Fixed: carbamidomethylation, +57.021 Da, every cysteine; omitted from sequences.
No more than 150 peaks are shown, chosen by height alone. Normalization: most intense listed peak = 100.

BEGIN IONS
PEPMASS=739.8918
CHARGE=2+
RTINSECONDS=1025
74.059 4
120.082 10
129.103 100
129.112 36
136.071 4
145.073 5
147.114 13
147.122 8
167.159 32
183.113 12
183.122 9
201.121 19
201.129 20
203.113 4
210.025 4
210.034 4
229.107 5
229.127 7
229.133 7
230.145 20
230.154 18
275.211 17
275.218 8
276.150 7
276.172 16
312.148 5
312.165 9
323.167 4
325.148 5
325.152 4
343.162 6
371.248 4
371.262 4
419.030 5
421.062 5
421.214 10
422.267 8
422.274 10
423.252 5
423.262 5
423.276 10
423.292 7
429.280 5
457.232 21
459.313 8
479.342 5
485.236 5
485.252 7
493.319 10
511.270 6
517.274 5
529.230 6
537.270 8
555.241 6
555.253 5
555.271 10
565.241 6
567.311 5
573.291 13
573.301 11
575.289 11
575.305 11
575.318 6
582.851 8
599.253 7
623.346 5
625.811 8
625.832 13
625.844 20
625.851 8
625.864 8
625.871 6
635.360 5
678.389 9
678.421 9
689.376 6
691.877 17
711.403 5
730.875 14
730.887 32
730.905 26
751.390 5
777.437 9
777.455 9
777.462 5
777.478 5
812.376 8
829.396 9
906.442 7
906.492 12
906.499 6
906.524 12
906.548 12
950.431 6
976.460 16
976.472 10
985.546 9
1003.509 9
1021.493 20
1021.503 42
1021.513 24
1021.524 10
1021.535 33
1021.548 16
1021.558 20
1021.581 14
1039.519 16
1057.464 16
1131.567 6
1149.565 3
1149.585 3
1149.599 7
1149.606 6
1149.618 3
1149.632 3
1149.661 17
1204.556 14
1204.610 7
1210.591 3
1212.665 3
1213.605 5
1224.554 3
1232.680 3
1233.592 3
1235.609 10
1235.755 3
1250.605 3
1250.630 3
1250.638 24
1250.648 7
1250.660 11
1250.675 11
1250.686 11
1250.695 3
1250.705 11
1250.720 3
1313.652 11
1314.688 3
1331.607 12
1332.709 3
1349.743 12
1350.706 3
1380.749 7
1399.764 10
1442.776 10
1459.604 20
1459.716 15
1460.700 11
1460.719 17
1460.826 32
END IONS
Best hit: EVTKDEVNAAFKK
ID confidence: firm
Also possible: none in contention
Mods: none
Theoretical neutral mass: 1477.7777 Da
Error: -5.8 ppm
Share of listed intensity explained: 26%
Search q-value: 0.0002
Measured neutral mass: 1477.769 Da
Residues whose order the peaks leave open: N8-A9
Matched peaks: 129.103: y1-18, 1021.535: y9, 730.887: p-18^2+, 625.844: y11^2+, 201.121: a2, 275.211: y2, 1039.519: b10-18, 573.291: b5, 147.114: y1, 1349.743: y12, 1250.675: y11, 555.271: b5-18, 493.319: y4, 120.082: Imm-F, 422.274: y3, 1003.509: y9-18, 777.455: y7, 678.389: y6, 1204.610: b11, 1149.606: y10, 343.162: b6-17^2+, 575.318: y10^2+, 906.499: y8, 511.270: y9^2+, 485.236: b9-17^2+, 74.059: Imm-T, 1332.709: y12-17, 1314.688: b12-18, 1232.680: y11-18

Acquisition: The sample originates from Streptomyces globisporus. The sample: material: mycelium; setting: rhizosphere isolate of wild medicinal plants; medium: ISP-4 broth; time: 3 days growth; extract: intracellular proteins, tryptic digest. The enzyme used for digestion was trypsin. MS used: TripleTOF 5600.